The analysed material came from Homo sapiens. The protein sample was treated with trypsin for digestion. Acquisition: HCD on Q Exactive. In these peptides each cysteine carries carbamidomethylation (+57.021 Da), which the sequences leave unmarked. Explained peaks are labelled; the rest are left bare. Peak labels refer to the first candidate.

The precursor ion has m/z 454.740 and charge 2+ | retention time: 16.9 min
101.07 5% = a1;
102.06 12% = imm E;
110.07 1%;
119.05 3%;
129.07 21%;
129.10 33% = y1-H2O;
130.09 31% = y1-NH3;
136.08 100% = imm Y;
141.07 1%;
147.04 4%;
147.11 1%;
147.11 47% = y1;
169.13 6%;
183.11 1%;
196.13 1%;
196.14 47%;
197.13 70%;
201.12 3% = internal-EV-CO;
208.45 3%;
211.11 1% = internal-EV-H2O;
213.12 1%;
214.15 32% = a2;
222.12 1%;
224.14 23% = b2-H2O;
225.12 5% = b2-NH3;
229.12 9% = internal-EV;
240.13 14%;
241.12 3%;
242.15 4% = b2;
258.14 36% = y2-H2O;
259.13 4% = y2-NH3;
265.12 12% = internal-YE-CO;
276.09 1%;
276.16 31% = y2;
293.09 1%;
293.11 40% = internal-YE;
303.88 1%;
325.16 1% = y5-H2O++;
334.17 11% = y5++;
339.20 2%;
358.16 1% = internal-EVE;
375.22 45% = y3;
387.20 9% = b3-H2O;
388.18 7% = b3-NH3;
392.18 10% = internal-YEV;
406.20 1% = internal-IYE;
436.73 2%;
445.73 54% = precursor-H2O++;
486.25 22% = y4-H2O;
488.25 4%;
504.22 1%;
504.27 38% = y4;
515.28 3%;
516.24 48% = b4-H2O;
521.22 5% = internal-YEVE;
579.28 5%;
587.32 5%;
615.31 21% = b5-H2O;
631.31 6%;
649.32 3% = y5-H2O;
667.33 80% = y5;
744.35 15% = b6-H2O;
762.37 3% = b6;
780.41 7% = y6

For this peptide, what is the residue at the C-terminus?
Residue: lysine (K).

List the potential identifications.
QIYEVEK, very strong

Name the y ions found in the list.
y1, y2, y3, y4, y5 and y6.

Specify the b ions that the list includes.
b2 and b6.

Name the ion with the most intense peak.
Ion: imm Y. m/z: 136.08. Corresponds to the immonium ion of tyrosine.

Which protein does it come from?
Large ribosomal subunit protein uL1m (MRPL1, Q9BYD6), residues 95 to 101.